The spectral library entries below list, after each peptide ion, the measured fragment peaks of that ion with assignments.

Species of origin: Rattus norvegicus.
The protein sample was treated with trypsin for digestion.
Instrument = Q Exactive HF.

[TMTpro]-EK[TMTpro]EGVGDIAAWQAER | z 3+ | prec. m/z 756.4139
110.071 13
120.081 10
136.076 5
175.119 13 y1
230.170 12
233.180 5
305.214 10 tag ion
323.225 18
388.289 6
434.257 5 b1
440.283 6
451.320 12
760.373 4 y6
778.462 4
831.411 7 y7
944.495 20 y8
1016.478 5
1089.562 4
1116.543 11 y10
1123.695 4
1167.619 4
1272.633 10 y12
1323.739 15 b7
1348.767 4
1401.674 5 y13
1436.825 5 b8
1506.861 8
1578.897 11 b10
1833.975 6 y14
1945.953 10
1952.979 10
1956.995 6
2038.064 5
2089.079 6
2095.083 4
2106.088 49
2110.102 100
2138.095 5
2266.224 96
3108.779 4
Certainty: 0.99